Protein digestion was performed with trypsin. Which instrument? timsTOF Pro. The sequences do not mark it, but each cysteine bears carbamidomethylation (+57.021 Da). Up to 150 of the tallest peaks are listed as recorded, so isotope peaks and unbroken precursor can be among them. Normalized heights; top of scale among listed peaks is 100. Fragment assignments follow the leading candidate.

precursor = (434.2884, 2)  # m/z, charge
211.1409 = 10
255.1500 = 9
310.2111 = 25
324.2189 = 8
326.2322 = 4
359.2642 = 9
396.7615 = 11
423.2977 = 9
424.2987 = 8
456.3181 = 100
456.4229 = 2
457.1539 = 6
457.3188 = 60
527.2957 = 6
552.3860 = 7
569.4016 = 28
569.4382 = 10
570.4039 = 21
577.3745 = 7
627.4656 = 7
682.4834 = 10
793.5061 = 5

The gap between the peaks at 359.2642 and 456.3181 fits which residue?
Difference 97.0539, in line with proline (P) (residue mass 97.0528).

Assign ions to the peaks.
* 359.26 = y3 +IVK
* 456.32 = y4 +P
* 569.40 = y5 +I
* 682.48 = y6 +I
* 552.39 = y5-NH3
* 793.51 = y7-NH3
* 310.21 = internal PIV
* 423.30 = internal IPIV
* 457.32 = y4 iso1
* 570.40 = y5 iso1

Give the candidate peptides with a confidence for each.
  GQIIPIVK (0.99)

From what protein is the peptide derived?
Cytochrome b561 (SAMN05444388_12512, A0A1M5W963), residues 61 to 68.

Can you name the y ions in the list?
y3, y4, y5 and y6.

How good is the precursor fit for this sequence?
The computed m/z is 434.2867; the error is therefore +3.8 ppm.